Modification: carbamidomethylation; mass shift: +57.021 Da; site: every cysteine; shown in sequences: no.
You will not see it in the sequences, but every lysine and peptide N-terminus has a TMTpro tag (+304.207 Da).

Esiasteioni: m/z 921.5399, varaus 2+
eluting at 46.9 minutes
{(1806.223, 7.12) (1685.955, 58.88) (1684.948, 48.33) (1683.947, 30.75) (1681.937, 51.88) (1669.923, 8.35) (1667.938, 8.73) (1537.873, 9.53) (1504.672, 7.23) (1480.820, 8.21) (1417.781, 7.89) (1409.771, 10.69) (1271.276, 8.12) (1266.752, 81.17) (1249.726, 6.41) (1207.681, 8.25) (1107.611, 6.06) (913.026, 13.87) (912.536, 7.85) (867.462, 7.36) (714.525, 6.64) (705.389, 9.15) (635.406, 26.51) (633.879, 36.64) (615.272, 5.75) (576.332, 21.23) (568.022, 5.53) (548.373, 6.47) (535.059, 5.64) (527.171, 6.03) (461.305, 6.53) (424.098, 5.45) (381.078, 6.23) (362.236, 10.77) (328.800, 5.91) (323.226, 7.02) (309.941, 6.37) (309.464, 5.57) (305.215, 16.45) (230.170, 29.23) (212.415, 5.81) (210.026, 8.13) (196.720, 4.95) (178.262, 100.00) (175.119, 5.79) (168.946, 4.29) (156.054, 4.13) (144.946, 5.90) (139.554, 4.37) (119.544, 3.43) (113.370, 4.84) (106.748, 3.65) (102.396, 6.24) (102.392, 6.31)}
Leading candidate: GVDGSFLARPSK, fairly high
Chemical formula: C70[13C]14H138N18[15N]4O23 | Monoisotopic mass: 1841.0656 Da | Matched intensity: 31% | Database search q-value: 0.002
Labelled peaks:
{(1806.223, 7.12)(unknown) (1685.955, 58.88)(unknown) (1684.948, 48.33)(unknown) (1683.947, 30.75)(unknown) (1681.937, 51.88)(unknown) (1669.923, 8.35)(unknown) (1667.938, 8.73)(unknown) (1537.873, 9.53)(unknown) (1504.672, 7.23)(unknown) (1480.820, 8.21)(unknown) (1417.781, 7.89)(unknown) (1409.771, 10.69)(unknown) (1271.276, 8.12)(unknown) (1266.752, 81.17)(y9+) (1249.726, 6.41)(y9-NH3+) (1207.681, 8.25)(b9+) (1107.611, 6.06)(unknown) (913.026, 13.87)(precursor-NH3++) (912.536, 7.85)(precursor-H2O++) (867.462, 7.36)(b6+) (714.525, 6.64)(unknown) (705.389, 9.15)(unknown) (635.406, 26.51)(y3+) (633.879, 36.64)(y9++) (615.272, 5.75)(unknown) (576.332, 21.23)(b3+) (568.022, 5.53)(unknown) (548.373, 6.47)(unknown) (535.059, 5.64)(unknown) (527.171, 6.03)(unknown) (461.305, 6.53)(b2+) (424.098, 5.45)(unknown) (381.078, 6.23)(unknown) (362.236, 10.77)(b1+) (328.800, 5.91)(unknown) (323.226, 7.02)(unknown) (309.941, 6.37)(unknown) (309.464, 5.57)(unknown) (305.215, 16.45)(whole tag) (230.170, 29.23)(unknown) (212.415, 5.81)(unknown) (210.026, 8.13)(unknown) (196.720, 4.95)(unknown) (178.262, 100.00)(unknown) (175.119, 5.79)(unknown) (168.946, 4.29)(unknown) (156.054, 4.13)(unknown) (144.946, 5.90)(unknown) (139.554, 4.37)(unknown) (119.544, 3.43)(unknown) (113.370, 4.84)(unknown) (106.748, 3.65)(unknown) (102.396, 6.24)(unknown) (102.392, 6.31)(unknown)}

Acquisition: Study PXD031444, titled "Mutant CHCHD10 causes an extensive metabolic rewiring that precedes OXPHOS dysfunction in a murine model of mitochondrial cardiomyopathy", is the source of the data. This one is from Mus musculus. Conditions of this sample: material: heart. Digested with trypsin. How were the spectra acquired? On Orbitrap Fusion Lumos, using HCD.